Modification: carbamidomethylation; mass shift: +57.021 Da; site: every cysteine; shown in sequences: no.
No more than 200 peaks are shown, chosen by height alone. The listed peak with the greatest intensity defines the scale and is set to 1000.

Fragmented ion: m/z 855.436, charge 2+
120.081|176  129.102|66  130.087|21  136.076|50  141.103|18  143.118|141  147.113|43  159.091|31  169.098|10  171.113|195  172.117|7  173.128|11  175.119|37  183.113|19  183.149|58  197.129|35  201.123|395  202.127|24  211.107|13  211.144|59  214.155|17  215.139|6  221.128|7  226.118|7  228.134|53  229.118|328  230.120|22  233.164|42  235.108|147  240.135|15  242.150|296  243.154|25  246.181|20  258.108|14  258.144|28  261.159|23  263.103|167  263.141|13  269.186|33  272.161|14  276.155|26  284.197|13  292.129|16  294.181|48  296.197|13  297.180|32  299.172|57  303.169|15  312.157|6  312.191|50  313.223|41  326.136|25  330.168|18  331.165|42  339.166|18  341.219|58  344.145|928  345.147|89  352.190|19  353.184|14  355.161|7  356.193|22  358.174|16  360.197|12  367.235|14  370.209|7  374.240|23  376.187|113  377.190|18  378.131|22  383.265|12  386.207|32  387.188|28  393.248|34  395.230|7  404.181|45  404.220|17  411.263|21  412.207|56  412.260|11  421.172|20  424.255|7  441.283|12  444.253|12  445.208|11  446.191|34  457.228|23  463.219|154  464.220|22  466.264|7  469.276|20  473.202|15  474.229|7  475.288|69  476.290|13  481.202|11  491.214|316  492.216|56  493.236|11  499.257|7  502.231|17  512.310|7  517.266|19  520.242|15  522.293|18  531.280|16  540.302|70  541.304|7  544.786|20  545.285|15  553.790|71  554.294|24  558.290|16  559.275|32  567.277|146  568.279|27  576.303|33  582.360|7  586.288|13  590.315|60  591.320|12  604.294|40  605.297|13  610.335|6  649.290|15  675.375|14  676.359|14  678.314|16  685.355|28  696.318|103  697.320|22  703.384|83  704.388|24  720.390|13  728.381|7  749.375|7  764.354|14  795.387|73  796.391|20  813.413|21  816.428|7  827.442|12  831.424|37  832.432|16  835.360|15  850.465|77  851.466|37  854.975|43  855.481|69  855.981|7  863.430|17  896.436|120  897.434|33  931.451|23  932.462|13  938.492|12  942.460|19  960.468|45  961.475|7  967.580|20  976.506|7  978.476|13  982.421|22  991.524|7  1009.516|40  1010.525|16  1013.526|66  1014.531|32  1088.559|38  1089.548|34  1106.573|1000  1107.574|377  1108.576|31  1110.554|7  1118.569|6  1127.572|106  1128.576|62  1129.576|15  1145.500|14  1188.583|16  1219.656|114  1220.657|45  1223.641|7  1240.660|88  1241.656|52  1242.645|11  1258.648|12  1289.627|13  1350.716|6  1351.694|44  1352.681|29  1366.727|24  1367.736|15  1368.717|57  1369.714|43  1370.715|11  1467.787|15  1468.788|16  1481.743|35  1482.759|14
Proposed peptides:
1. DIDFLPLTVEYQEK: 99%
Modified residues: none
Formula: C79H120N16O26
Monoisotopic mass: 1708.8560 Da
Bonds covered: 11 of 13
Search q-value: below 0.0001
From protein: Polyribonucleotide nucleotidyltransferase (pnp, Q1DAM1)
Location: 49-62
Taxon: Myxococcus xanthus
Observed mass: 1708.857 Da
Order not shown by the fragments: D1-I2, Y11-Q12
Fragment ions: 120.08 is imm(F), 129.10 is y1-H2O, 130.09 is y1-NH3, 136.08 is imm(Y), 147.11 is y1, 183.15 is internal LP-CO, 197.13 is internal LT-H2O, 201.12 is a2, 202.13 is a2 iso1, 211.11 is b2-H2O, 211.14 is internal LP, 215.14 is internal LT, 229.12 is b2, 230.12 is b2 iso1, 233.16 is internal FL-CO, 235.11 is internal DF-CO, 258.11 is internal QE, 258.14 is y2-H2O, 261.16 is internal FL, 263.10 is internal DF, 276.16 is y2, 292.13 is internal YQ, 294.18 is internal PLT-H2O, 312.16 is internal TVE-H2O, 312.19 is internal PLT, 326.14 is b3-H2O, 330.17 is internal TVE, 344.15 is b3, 345.15 is b3 iso1, 376.19 is internal IDF, 377.19 is internal IDF iso1, 386.21 is y3-H2O, 387.19 is y3-NH3, 411.26 is internal PLTV, 421.17 is internal EYQ, 463.22 is a4, 464.22 is a4 iso1, 473.20 is b4-H2O, 491.21 is b4, 492.22 is b4 iso1, 520.24 is internal VEYQ, 540.30 is internal PLTVE, 541.30 is internal PLTVE iso1, 544.79 is y9-H2O++, 545.29 is y9-H2O++ iso1, 553.79 is y9++, 554.29 is y9++ iso1, 567.28 is y4, 568.28 is y4 iso1, 576.30 is a5, 586.29 is b5-H2O, 604.29 is b5, 605.30 is b5 iso1, 610.34 is y10++, 678.31 is y5-H2O, 696.32 is y5, 697.32 is y5 iso1, 795.39 is y6, 796.39 is y6 iso1, 896.44 is y7, 897.43 is y7 iso1, 1009.52 is y8, 1010.53 is y8 iso1, 1088.56 is y9-H2O, 1089.55 is y9-NH3, 1106.57 is y9, 1107.57 is y9 iso1, 1108.58 is y9 iso2, 1219.66 is y10, 1220.66 is y10 iso1, 1366.73 is y11, 1367.74 is y11 iso1, 1481.74 is y12, 1482.76 is y12 iso1
Further peaks fit a co-eluting peptide: GIAVQLNYFLDTGAVK, charge 2, m/z 854.97; its peaks: 171.11 is b2, 242.15 is b3, 246.18 is y2, 341.22 is b4, 374.24 is y4, 469.28 is b5, 475.29 is y5, 582.36 is b6, 590.32 is y6, 850.47 is y8, 1013.53 is y9, 1127.57 is y10, 1240.66 is y11, 1368.72 is y12, 1467.79 is y13

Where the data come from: Organism: Myxococcus xanthus DK 1622. Experimental condition: strain: DK1622 derivative. The protein sample was treated with trypsin for digestion. The mass spectrometer used for acquisition was Q Exactive.